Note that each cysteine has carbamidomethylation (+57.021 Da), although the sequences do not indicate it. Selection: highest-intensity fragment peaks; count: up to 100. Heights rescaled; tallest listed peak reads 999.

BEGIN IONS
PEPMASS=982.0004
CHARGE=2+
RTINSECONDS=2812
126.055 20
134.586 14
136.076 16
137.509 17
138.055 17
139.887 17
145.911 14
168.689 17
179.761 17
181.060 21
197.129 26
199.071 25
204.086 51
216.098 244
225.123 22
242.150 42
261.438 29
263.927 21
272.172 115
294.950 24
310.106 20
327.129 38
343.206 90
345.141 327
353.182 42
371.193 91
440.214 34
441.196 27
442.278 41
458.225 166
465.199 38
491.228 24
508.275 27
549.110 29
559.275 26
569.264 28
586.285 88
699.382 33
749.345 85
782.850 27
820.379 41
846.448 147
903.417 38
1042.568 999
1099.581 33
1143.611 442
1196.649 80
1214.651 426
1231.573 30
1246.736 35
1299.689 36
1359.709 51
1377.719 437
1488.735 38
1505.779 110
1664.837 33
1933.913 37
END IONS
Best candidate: SQELQYATPVFQEVAPR - confident
Formula: C88H135N23O28 | Precursor error: +0.8 ppm | Protein match: Allergin-1 (MILR1, Q7Z6M3) | Location: 308-324
Fragment ions: y9 at 1042.568; y10 at 1143.611; y12 at 1377.719; y11 at 1214.651; b3 at 345.141; b2 at 216.098; b4 at 458.225; y7 at 846.448; y2 at 272.172; y13 at 1505.779; internal QEL at 371.193; y3 at 343.206; b5 at 586.285; b6 at 749.345; y11-18 at 1196.649; y12-18 at 1359.709; internal LQ at 242.150; internal QEL-18 at 353.182; b7 at 820.379; y4 at 442.278; b3-18 at 327.129; b8-18 at 903.417; y13-17 at 1488.735; b4-18 at 440.214; y6 at 699.382; b5-17 at 569.264; b4-17 at 441.196; internal PV at 197.129; b2-17 at 199.071; Y immonium at 136.076

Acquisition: Sample origin: Homo sapiens. Note that fragmentation was by HCD.